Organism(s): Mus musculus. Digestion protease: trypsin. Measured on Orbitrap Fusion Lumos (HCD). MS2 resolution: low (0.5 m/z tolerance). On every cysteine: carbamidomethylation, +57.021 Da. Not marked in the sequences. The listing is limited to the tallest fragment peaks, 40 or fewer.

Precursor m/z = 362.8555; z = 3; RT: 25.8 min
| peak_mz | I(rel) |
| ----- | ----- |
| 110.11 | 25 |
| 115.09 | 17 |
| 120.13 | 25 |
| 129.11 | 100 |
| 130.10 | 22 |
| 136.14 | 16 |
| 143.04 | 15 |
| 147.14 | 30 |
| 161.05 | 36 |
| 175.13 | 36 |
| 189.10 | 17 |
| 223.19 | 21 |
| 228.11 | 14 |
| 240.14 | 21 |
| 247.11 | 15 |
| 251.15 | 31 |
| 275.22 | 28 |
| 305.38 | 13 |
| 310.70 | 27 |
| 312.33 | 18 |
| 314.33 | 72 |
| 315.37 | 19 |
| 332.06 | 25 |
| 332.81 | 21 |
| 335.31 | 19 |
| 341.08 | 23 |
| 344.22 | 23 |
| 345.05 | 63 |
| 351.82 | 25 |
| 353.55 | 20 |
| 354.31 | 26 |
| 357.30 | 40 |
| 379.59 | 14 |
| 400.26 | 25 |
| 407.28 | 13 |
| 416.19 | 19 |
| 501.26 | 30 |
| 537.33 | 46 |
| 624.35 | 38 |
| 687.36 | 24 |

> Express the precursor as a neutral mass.
1085.545 Da, the result of (m/z minus 1.00728) times 3.

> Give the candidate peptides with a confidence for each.
EQAAGETPRK
Estimated probability: 99%

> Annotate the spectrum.
y1 = 147.14, y3 = 400.26, y4 = 501.26, y4++ = 251.15, y7++ = 379.59, y1-H2O = 129.11, b2-H2O = 240.14, b7-H2O++ or y6-H2O++ = 335.31, y6++ or b7++ = 344.22, y6 or b7 = 687.36

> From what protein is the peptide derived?
SH2 domain-containing protein 3C (Sh2d3c, Q9QZS8), residues 502 to 511.